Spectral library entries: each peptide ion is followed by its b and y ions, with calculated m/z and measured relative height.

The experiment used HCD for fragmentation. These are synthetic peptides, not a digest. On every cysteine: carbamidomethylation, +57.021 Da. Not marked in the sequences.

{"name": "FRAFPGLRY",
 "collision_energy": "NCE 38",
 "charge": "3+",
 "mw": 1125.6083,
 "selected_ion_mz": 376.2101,
 "msms": [[676.357, 2, "b6"], [605.341, 43, "y5"], [522.282, 40, "b4"], [508.288, 100, "y4"], [490.277, 2, "y8 2+"], [451.266, 16, "y3"], [375.214, 42, "b3"], [338.182, 9, "y2"], [304.177, 56, "b2"], [303.174, 9, "y5 2+"], [182.081, 2, "y1"], [152.592, 1, "b2 2+"]]}

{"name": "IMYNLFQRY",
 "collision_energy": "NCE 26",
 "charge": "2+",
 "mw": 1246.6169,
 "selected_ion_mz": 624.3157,
 "msms": [[1134.540, 21, "y8"], [1003.500, 100, "y7"], [840.436, 35, "y6"], [726.393, 18, "y5"], [635.322, 5, "b5"], [613.309, 38, "y4"], [567.774, 4, "y8 2+"], [533.779, 3, "b8 2+"], [522.238, 7, "b4"], [502.253, 11, "y7 2+"], [466.241, 12, "y3"], [408.195, 4, "b3"], [338.182, 9, "y2"], [245.132, 29, "b2"], [182.081, 2, "y1"]]}

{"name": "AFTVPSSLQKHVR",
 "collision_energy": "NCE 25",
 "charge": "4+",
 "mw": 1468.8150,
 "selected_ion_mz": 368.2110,
 "msms": [[954.548, 4, "y8"], [867.516, 4, "y7"], [780.484, 2, "y6"], [667.400, 8, "y5"], [575.838, 7, "y10 2+"], [539.341, 10, "y4"], [526.304, 100, "y9 2+"], [477.778, 28, "y8 2+"], [434.262, 18, "y7 2+"], [411.246, 12, "y3"], [390.746, 5, "y6 2+"], [351.205, 41, "y9 3+"], [334.204, 2, "y5 2+"], [320.160, 5, "b3"], [274.187, 3, "y2"], [219.113, 10, "b2"], [206.127, 3, "y3 2+"], [175.119, 5, "y1"]]}

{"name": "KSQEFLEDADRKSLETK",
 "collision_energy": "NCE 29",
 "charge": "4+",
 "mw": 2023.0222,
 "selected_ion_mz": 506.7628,
 "msms": [[840.926, 1, "y14 2+"], [776.404, 4, "y13 2+"], [733.388, 12, "b6"], [702.870, 28, "y12 2+"], [646.328, 100, "y11 2+"], [632.650, 2, "y16 3+"], [620.304, 54, "b5"], [581.807, 64, "y10 2+"], [577.319, 2, "y5"], [524.293, 23, "y9 2+"], [517.939, 2, "y13 3+"], [490.287, 2, "y4"], [488.775, 6, "y8 2+"], [473.235, 36, "b4"], [468.916, 7, "y12 3+"], [431.261, 5, "y7 2+"], [431.221, 3, "y11 3+"], [388.207, 5, "y10 3+"], [377.203, 2, "y3"], [367.198, 2, "b6 2+"], [349.865, 4, "y9 3+"], [344.193, 4, "b3"], [326.186, 1, "y8 3+"], [310.656, 3, "b5 2+"], [287.843, 7, "y7 3+"], [248.160, 20, "y2"], [237.121, 2, "b4 2+"], [216.134, 3, "b2"], [147.113, 9, "y1"]]}

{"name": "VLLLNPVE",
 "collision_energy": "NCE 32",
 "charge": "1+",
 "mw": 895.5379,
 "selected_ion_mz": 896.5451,
 "msms": [[650.424, 4, "b6"], [553.371, 17, "b5"], [458.225, 38, "y4"], [439.328, 15, "b4"], [344.182, 100, "y3"], [326.244, 84, "b3"], [247.129, 13, "y2"], [213.160, 74, "b2"], [148.060, 2, "y1"]]}

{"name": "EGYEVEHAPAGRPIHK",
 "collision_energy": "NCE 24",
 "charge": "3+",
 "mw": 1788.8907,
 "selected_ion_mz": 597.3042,
 "msms": [[875.521, 29, "y8"], [830.931, 14, "y15 2+"], [822.400, 100, "b15 2+"], [802.421, 29, "y14 2+"], [720.889, 86, "y13 2+"], [656.368, 86, "y12 2+"], [606.833, 86, "y11 2+"], [542.312, 43, "y10 2+"], [473.783, 29, "y9 2+"], [438.264, 29, "y8 2+"], [187.071, 14, "b2"], [147.113, 29, "y1"]]}

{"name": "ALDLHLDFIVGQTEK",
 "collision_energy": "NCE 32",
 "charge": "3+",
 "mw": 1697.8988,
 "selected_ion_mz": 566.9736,
 "msms": [[1286.674, 1, "y11"], [1149.615, 13, "y10"], [1038.562, 20, "b9"], [1036.531, 13, "y9"], [925.478, 73, "b8"], [921.504, 6, "y8"], [814.438, 6, "y14 2+"], [778.409, 33, "b7"], [774.436, 11, "y7"], [757.896, 21, "y13 2+"], [700.383, 4, "y12 2+"], [663.382, 9, "b6"], [661.352, 100, "y6"], [643.841, 17, "y11 2+"], [562.283, 91, "y5"], [550.298, 9, "b5"], [505.262, 6, "y4"], [389.708, 2, "b7 2+"], [377.203, 20, "y3"], [331.179, 8, "y6 2+"], [300.155, 3, "b3"], [276.155, 7, "y2"], [185.128, 10, "b2"], [147.113, 6, "y1"]]}